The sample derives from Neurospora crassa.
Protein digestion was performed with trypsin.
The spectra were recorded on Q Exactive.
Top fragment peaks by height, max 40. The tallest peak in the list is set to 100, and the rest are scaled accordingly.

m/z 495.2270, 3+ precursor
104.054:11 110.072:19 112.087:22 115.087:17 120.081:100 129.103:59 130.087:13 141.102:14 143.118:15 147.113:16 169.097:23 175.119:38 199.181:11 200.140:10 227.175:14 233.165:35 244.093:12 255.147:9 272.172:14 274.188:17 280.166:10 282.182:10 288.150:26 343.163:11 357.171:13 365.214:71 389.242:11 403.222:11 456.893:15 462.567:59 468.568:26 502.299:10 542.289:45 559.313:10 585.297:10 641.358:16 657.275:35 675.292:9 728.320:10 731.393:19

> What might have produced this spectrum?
{"RMS(+79.97)GQDAVMRPR": "99%"}

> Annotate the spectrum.
175.119 y1
272.172 y2
559.313 y4
365.214 y6^2
288.150 b2
255.147 y2-17
542.289 y4-17
641.358 y5-17
357.171 b3-98
657.275 b6-98
728.320 b7-98
462.567 precursor-98^3
104.054 imm. M
112.087 imm. R-17

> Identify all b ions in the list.
b2.